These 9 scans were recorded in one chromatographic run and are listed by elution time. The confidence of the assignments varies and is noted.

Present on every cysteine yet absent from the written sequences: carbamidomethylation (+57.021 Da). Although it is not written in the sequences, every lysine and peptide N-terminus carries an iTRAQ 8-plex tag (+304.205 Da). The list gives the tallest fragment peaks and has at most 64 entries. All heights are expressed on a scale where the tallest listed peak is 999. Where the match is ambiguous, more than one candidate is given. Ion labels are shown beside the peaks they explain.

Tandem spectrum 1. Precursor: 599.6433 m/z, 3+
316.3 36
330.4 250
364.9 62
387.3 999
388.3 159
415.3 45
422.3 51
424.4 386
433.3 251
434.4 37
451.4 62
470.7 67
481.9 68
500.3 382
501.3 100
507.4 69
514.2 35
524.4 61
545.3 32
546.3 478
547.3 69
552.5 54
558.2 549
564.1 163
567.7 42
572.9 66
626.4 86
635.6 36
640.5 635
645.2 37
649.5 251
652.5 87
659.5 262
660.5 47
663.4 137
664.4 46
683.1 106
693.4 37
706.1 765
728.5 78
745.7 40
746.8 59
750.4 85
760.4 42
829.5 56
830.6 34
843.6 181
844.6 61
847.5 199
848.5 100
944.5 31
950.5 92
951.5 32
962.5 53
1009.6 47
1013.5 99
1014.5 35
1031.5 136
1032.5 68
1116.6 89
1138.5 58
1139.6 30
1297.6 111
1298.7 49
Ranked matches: unassigned

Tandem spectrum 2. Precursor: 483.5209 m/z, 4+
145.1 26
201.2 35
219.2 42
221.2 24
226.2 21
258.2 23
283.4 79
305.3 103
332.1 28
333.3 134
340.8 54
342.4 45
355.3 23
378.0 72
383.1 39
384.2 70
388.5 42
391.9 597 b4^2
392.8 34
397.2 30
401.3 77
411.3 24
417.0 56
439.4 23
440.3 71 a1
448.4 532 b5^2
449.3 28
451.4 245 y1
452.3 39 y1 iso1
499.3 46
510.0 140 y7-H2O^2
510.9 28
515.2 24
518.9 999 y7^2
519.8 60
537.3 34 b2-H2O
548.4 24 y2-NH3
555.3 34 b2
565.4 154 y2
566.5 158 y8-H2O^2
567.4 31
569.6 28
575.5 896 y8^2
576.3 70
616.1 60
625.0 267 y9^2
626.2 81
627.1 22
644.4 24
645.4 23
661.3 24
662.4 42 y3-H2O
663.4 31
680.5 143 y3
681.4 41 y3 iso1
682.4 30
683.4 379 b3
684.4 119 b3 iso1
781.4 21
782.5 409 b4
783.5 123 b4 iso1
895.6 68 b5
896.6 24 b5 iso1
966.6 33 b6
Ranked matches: {"YSQVLAN(deam)GLDNK": "good, 95%"}
Error: -3.9 ppm
Residues the ladder does not order: Y1-S2, N7-L9

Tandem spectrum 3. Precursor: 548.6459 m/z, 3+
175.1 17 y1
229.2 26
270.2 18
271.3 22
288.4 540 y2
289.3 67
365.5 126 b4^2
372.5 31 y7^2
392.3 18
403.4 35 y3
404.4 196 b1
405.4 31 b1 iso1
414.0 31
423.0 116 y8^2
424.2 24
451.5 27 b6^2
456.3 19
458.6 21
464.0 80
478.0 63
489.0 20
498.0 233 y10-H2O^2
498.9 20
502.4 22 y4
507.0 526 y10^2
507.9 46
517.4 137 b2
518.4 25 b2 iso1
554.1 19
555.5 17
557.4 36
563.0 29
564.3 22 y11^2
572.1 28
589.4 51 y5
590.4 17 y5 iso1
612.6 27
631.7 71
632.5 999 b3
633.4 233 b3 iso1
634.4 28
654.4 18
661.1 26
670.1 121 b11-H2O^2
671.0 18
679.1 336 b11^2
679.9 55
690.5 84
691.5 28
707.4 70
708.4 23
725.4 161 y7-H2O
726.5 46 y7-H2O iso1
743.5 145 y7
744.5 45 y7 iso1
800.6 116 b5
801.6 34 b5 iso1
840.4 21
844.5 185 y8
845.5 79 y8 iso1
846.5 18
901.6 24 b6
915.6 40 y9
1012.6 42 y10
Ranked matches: {"VIDPATAT(-h2o)SVDLR": "fair, 65%", "VIDPATATS(-h2o)VDLR": "speculative, 5%", "none of these": "speculative, 30%"}
These differ only in where the modification sits.

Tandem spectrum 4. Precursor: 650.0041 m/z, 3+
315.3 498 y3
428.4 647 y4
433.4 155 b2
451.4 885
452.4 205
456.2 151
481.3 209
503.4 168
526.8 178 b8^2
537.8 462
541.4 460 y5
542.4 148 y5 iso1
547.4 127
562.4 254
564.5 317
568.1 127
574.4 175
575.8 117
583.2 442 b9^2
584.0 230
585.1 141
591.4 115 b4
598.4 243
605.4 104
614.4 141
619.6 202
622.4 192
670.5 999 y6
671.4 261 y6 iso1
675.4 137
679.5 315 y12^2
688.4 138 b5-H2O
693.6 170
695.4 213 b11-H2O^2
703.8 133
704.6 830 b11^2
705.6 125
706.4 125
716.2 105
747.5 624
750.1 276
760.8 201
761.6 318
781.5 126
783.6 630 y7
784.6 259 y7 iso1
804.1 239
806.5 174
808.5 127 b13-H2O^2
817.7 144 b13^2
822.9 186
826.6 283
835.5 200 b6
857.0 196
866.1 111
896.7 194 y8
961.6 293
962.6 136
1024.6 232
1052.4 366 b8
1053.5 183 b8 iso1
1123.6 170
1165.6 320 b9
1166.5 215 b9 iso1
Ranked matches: {"GAGTDEGCLIEILAS(-h2o)R": "good, 85%", "none of these": "speculative, 15%"}
Error: -6.9 ppm
Protein: Annexin A4 (Anxa4, P55260)
Location: 101-116
Residues the ladder does not order: G1-A2, G3-T4, D5-E6, G7-C8, A14-R16

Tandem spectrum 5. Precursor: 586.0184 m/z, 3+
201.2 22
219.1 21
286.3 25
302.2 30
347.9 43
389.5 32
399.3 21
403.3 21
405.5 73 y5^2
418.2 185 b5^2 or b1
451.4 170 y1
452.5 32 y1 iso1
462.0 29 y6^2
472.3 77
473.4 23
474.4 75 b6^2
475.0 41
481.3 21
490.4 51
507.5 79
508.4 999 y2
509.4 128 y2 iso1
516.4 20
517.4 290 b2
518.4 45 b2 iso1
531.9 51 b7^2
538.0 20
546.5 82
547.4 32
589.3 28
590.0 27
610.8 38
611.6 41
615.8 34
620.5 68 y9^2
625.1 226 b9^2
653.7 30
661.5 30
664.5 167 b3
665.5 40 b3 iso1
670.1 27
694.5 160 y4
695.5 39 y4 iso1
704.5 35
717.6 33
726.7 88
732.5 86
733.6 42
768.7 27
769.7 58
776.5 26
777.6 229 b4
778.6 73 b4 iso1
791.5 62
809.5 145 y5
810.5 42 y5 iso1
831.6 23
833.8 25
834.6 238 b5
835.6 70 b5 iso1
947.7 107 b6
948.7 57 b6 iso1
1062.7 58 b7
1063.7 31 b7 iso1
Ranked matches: {"LVFLGLDN(deam)AGK": "good, 95%"}
Error: -3.3 ppm
Residues the ladder does not order: L1-V2, N8-A9

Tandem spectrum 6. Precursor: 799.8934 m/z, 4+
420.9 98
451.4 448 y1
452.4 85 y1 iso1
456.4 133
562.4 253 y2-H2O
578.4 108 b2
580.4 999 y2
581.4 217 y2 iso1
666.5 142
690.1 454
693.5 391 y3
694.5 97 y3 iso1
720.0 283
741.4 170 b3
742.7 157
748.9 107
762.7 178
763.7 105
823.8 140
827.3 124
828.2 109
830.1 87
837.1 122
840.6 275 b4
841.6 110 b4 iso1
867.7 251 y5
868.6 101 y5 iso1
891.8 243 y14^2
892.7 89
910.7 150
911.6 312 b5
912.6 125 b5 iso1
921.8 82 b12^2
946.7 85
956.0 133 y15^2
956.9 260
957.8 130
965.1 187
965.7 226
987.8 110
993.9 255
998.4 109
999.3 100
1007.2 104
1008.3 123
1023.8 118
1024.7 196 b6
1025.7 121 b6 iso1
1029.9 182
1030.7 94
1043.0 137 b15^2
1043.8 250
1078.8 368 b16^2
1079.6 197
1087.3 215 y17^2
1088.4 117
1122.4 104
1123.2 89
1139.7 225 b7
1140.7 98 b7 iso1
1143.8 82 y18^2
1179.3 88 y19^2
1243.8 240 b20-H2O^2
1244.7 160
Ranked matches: {"LCYVALDFEQEM(ox)ATAASSSSLEK, carrying a sodium ion in place of a proton (+21.982 Da) at an undetermined site": "good, 90%"}

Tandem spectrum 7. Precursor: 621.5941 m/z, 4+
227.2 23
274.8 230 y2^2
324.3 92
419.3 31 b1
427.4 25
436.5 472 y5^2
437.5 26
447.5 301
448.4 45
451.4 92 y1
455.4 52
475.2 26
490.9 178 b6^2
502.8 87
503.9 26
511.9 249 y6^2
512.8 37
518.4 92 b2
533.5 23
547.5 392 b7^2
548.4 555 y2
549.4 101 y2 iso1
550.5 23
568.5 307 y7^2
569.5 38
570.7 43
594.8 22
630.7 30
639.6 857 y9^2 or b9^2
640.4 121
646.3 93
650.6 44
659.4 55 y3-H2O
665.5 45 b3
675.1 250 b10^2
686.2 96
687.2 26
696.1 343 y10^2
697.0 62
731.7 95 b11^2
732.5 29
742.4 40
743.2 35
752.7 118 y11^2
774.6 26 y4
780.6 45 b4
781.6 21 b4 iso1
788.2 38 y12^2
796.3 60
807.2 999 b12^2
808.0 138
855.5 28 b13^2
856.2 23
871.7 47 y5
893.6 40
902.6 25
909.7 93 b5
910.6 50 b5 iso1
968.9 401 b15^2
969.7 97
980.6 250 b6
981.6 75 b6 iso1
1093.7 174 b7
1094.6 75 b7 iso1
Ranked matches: {"NVFDEAILAALEPPEPK + a sodium ion in place of a proton (+21.982 Da) (site open)": "good, 90%"}
Protein: Cell division control protein 42 homolog (Cdc42, Q8CFN2)
Location: 167-183

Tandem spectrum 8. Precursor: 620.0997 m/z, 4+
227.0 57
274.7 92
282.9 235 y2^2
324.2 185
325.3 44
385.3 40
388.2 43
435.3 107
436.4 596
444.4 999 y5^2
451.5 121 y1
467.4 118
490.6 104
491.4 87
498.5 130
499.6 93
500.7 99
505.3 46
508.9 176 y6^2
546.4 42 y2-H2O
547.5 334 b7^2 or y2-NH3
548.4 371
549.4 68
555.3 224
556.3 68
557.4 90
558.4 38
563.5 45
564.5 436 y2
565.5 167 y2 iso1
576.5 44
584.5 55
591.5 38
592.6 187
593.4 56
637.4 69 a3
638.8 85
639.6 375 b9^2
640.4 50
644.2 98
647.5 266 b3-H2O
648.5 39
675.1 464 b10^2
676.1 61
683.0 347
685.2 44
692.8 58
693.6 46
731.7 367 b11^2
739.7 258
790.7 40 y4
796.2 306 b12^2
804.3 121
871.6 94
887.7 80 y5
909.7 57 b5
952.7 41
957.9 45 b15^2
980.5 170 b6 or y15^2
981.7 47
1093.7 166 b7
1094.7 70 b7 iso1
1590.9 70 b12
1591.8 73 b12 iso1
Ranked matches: {"NVFDEAILAALEPPEP(ox)K": "tentative, 60%", "NVFDEAILAALEP(ox)PEPK": "speculative, 5%", "none of these": "speculative, 35%"}
These differ only in where the modification sits.

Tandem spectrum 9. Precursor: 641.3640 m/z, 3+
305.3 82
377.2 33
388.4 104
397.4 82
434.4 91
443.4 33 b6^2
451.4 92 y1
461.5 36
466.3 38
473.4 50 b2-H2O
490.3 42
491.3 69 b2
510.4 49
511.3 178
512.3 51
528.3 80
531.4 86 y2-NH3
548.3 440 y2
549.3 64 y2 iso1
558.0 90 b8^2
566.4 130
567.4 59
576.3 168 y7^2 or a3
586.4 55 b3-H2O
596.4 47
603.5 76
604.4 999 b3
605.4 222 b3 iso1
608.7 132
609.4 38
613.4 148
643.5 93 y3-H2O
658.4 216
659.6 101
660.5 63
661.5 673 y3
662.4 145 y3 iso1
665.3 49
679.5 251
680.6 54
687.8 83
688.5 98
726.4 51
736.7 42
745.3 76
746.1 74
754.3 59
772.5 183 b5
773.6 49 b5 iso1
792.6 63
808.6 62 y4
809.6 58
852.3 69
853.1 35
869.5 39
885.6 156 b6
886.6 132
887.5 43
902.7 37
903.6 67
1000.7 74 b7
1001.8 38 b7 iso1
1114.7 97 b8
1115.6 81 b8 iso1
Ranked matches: {"EGIPALDNFLD(-h2o)K": "good, 90%"}
Error: -3.6 ppm
Residues the ladder does not order: E1-G2, P4-A5

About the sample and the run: Sample from Rattus rattus. The sample: material: INS-1E insulinoma cells; strain: INS-1E. For digestion, trypsin was used. How were the spectra acquired? On LTQ Orbitrap Velos, using CID. Fragment tolerance: 0.5 m/z.